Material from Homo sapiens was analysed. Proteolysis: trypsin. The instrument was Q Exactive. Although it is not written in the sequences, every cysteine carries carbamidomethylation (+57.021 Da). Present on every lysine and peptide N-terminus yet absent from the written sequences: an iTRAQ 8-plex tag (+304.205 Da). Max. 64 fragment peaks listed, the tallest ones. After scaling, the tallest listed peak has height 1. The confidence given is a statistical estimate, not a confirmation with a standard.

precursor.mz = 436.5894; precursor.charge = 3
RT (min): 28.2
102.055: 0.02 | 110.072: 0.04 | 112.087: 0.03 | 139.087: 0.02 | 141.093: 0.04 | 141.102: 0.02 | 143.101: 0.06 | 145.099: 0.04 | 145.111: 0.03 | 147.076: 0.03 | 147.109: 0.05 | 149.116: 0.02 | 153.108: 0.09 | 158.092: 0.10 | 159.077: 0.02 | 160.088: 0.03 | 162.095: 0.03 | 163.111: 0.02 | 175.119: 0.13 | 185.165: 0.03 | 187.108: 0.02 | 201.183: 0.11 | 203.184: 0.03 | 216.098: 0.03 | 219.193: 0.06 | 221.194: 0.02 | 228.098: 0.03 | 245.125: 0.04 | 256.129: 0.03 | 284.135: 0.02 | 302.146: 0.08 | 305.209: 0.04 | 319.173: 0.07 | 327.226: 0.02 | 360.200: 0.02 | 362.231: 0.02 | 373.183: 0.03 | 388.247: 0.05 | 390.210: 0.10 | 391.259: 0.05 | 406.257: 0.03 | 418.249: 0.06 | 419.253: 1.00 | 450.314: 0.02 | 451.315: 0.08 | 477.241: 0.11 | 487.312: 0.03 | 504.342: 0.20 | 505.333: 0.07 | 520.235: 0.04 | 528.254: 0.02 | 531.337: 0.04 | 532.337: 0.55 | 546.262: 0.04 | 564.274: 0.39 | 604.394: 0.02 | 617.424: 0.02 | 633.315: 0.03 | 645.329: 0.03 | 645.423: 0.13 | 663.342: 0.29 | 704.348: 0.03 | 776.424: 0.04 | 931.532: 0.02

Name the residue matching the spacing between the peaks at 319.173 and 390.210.
The two peaks differ by 71.037; this matches alanine (A), residue mass 71.037.

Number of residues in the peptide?
The peptide is 10 residues long.

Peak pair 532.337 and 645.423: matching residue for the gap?
Gap of 113.086 observed, consistent with residue mass 113.084 for leucine or isoleucine (L/I).

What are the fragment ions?
175.12 y1 +R, 319.17 y3 +GS, 160.09 y3++, 390.21 y4 +A, 477.24 y5 +S, 564.27 y6 +S, 663.34 y7 +V, 776.42 y8 +L, 419.25 b1 +N, 532.34 b2 +I, 645.42 b3 +L, 158.09 y1-NH3, 245.13 y2-NH3, 302.15 y3-NH3, 373.18 y4-NH3, 546.26 y6-H2O, 645.33 y7-H2O, 391.26 a1, 504.34 a2, 617.42 a3, 159.08 internal SA, 187.11 internal VS, 216.10 internal SAG, 112.09 immonium R-NH3

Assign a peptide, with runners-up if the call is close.
NILVSSAGSR
Chance of being right: 99%

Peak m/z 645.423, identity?
m/z 645.423: b3, the first 3 residues (NIL), charge 1+.

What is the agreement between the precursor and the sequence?
The deviation from the calculated m/z of 436.5910 is -3.7 ppm.